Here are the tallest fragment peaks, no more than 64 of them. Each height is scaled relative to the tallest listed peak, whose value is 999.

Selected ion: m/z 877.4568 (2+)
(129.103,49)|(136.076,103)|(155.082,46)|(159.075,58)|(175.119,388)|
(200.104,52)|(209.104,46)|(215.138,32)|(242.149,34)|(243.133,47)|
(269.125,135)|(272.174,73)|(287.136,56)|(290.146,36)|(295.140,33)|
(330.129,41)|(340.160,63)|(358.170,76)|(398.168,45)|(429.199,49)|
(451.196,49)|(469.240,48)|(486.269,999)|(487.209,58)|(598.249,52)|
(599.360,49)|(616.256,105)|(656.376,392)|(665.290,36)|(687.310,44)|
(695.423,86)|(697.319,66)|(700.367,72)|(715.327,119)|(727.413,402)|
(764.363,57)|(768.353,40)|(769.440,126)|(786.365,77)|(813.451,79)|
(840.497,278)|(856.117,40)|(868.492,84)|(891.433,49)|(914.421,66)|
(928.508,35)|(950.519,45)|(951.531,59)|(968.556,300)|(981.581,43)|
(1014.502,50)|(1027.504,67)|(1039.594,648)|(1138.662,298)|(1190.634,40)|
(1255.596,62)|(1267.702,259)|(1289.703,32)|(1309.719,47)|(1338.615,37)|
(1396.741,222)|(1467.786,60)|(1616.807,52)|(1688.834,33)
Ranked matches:
1. AGASAEEVAQLAGIPVDR (very high)
Precursor error: -0.9 ppm
Intensity explained: 76%
Bond coverage: 13 of 17
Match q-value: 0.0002
Source protein: DUF3071 domain-containing protein (SRIMR7_09955, A0ABY3YYT3)
Species: Streptomyces rimosus
Observed mass: 1752.899 Da
Stretches of unproven order: A1-A3, G13-I14, P15-V16
Peak assignments: 159.08 is int AS | 175.12 is y1 | 200.10 is b3 | 242.15 is int QL | 269.13 is b4-H2O | 287.14 is b4 | 290.15 is y2 | 330.13 is int AEE | 340.16 is b5-H2O | 358.17 is b5 | 429.20 is int AEEV | 469.24 is y4-NH3 | 486.27 is y4 | 598.25 is b7-H2O | 616.26 is b7 | 656.38 is y6 | 697.32 is b8-H2O | 715.33 is b8 | 727.41 is y7 | 768.35 is b9-H2O | 786.37 is b9 | 840.50 is y8 | 914.42 is b10 | 951.53 is y9-NH3 | 968.56 is y9 | 1027.50 is b11 | 1039.59 is y10 | 1138.66 is y11 | 1267.70 is y12 | 1396.74 is y13 | 1467.79 is y14

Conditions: Source organism: Streptomyces rimosus subsp. rimosus. The sample: material: cells. Protein digestion was performed with trypsin. The instrument in this experiment was Q Exactive HF. Charge deconvolution was applied to those fragments whose charge was readable.